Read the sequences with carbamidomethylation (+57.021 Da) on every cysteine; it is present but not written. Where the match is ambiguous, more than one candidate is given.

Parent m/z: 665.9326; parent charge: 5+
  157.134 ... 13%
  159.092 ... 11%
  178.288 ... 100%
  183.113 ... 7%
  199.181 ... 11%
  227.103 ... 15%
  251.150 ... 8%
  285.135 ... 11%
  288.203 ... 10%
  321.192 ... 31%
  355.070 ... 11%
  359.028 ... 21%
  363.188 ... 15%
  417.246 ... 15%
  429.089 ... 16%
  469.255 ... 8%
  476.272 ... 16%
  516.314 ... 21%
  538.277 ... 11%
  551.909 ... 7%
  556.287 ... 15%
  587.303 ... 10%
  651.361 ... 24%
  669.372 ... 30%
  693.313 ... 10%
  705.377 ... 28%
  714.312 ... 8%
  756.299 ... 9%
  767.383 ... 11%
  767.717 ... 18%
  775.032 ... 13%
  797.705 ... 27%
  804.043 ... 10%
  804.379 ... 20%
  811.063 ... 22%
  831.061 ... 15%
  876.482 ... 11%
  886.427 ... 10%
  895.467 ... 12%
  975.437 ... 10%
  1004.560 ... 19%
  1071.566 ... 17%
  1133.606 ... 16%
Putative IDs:
1. ALFHSLPEMATRPDMTAHWESVLTQISEK: 0.90
Mods: none; Chemical formula: C147H229N39O45S2; Explained intensity: 39%; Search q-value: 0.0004; Protein: DNA topoisomerase 3 (topB, P14294); Location: 556-584; Species: Escherichia coli; Neutral mass: 3324.627 Da
Labelled peaks:
mz,ion
363.188,y3
476.272,y4
705.377,y6
1004.560,y9
1133.606,y10
767.383,y20^3
811.063,y21^3
886.427,y23^3
469.255,b4
556.287,b5
669.372,b6
895.467,b8
538.277,b5-18
651.361,b6-18
157.134,a2
159.092,imm W
767.717,y20^3 isotope

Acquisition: Sample origin: Escherichia coli. Anti-FLAG pulldown with TEV elution; sulfo-SDA crosslinking (50-1000 µM) with UV stimulation at 365 nm; LysC/trypsin digestion; Superdex peptide SEC fractionation; nanoLC on 50 cm EASY-Spray C18; Orbitrap Fusion Lumos DDA with HCD; xiSEARCH. Digestion enzyme: trypsin. The instrument in this experiment was Orbitrap Fusion Lumos.